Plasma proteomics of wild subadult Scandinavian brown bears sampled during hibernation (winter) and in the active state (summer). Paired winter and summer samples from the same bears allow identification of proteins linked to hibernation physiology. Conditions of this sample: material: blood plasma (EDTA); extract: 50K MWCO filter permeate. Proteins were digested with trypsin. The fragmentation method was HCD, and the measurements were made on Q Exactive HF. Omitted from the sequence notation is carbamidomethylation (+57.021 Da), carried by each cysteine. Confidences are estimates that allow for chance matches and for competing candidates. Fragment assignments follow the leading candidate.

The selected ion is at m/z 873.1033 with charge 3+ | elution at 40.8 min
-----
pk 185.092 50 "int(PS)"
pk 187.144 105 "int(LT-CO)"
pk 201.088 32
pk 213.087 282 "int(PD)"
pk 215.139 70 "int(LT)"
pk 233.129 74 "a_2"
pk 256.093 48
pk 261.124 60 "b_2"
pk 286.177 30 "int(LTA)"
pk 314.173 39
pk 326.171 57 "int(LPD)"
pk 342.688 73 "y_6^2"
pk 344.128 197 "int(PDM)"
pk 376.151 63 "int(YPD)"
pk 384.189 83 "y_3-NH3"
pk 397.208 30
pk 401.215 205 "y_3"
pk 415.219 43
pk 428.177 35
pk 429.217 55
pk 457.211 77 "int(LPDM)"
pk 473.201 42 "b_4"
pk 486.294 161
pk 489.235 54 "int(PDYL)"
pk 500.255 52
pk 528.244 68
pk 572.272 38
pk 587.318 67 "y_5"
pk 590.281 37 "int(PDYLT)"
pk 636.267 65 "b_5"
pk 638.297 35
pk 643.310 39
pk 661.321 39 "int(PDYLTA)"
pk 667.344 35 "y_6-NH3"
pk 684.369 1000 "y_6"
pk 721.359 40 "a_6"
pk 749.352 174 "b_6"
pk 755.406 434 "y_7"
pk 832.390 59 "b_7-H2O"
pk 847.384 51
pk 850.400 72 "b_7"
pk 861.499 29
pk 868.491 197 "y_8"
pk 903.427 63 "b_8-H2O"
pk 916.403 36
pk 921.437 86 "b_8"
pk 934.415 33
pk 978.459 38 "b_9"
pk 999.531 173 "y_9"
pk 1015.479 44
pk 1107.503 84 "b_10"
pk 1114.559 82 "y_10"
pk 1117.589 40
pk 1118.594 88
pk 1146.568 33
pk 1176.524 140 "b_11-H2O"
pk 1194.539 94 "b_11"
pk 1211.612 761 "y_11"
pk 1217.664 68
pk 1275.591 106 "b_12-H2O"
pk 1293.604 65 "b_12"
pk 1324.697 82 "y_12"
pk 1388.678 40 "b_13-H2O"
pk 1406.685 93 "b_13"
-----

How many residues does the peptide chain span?
A total of 24 residues.

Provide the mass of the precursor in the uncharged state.
(m/z − 1.00728) × 3 = 2616.288 Da.

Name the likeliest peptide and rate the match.
PYPDYLTAGESVLPDMLAPSVPER
P(correct): 99%
Could also be: none in contention

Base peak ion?
The ion observed at m/z 684.369 is y_6. It represents the last 6 residues (PSVPER), charge 1+.